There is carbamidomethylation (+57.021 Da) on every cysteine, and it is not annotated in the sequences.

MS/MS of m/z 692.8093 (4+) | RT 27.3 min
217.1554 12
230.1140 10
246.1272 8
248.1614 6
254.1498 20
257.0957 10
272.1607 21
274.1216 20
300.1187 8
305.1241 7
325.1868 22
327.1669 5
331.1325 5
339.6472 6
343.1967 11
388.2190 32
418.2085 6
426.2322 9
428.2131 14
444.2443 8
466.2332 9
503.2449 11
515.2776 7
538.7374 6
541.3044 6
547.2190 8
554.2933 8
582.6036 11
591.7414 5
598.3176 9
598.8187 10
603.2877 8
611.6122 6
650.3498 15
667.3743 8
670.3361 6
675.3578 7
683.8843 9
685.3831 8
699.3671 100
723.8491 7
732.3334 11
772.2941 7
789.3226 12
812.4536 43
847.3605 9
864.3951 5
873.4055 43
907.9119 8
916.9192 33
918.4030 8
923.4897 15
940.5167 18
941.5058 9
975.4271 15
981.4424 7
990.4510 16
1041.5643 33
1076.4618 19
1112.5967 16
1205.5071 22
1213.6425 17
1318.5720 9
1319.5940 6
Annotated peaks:
- internal TGA, 230.11
- a2, 246.13
- y2, 248.16
- b2, 274.12
- internal PSD, 300.12
- internal PSDK, 428.21
- internal SDKI, 444.24
- y4, 466.23
- y10(2+), 538.74
- b5, 547.22
- y16(3+), 582.60
- y5, 603.29
- y17(3+), 611.61
- internal PSDKIE, 670.34
- y13(2+), 723.85
- y6, 732.33
- b7-17, 772.29
- b7, 789.32
- y7, 847.36
- y16-18(2+), 864.40
- y16(2+), 873.41
- y17-18(2+), 907.91
- y17(2+), 916.92
- y8, 918.40
- y9, 975.43
- y18-18(2+), 981.44
- y18(2+), 990.45
- y10, 1076.46
- y11, 1205.51
Candidates:
1. ICSADNQFSPSDKIETGADEHSMTK	0.99
PTMs: only the fixed ones; Formula: C113H178N32O45S2; Precursor error: +0.6 ppm; Intensity explained: 39%; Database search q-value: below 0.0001; Observed mass: 2767.208 Da; Residues the ladder does not order: I1-C2, S3-D5, N6-Q7, P10-D12, K13-I14, S22-M23, T24-K25

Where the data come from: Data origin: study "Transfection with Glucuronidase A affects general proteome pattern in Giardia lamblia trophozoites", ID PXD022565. Taxonomy: Giardia duodenalis assemblage B. Recorded for this sample: strain: WBC6; material: trophozoites; genotype: wild type (untransfected); medium: modified TYI-S-33. The protease used was trypsin. Fragmentation: HCD; instrument: Q Exactive HF.